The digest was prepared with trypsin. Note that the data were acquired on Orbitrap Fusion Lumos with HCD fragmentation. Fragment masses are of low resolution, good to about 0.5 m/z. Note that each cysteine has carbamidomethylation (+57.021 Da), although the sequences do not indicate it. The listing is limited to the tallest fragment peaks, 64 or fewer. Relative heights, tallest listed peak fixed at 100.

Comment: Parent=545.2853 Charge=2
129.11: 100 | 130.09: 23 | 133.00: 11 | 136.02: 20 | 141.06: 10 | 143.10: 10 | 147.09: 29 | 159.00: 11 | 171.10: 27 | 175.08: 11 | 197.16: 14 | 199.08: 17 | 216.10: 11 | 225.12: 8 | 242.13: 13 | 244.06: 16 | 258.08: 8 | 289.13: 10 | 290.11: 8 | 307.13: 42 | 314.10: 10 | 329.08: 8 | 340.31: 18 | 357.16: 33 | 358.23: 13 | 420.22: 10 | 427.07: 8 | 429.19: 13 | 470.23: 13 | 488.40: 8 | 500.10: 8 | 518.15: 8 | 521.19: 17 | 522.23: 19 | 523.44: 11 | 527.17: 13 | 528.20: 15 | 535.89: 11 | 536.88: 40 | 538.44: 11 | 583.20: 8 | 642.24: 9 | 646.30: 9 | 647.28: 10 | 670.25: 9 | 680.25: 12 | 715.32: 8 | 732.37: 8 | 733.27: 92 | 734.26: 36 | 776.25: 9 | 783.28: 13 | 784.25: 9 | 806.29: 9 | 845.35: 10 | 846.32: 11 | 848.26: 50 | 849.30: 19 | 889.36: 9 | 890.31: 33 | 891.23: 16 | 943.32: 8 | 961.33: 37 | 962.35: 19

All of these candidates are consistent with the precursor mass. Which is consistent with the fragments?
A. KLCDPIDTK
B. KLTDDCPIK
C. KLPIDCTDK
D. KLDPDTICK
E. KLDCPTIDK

D, that is, KLDPDTICK. Matched fragment ions of the b and y series: 5 for A, 7 for B, 6 for C, 12 for D and 9 for E.

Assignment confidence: very high, 99%
Interpreted peaks:
* 129.11 = y(1)-H2O
* 147.09 = y(1)
* 225.12 = b(2)-NH3
* 242.13 = b(2)
* 289.13 = y(2)-H2O
* 307.13 = y(2)
* 329.08 = a(3)
* 357.16 = b(3)
* 420.22 = y(3)
* 521.19 = y(4)
* 670.25 = b(6)
* 715.32 = y(6)-H2O
* 733.27 = y(6)
* 734.26 = y(6) isotope
* 783.28 = b(7)
* 848.26 = y(7)
* 849.30 = y(7) isotope
* 943.32 = b(8)
* 961.33 = y(8)
* 962.35 = y(8) isotope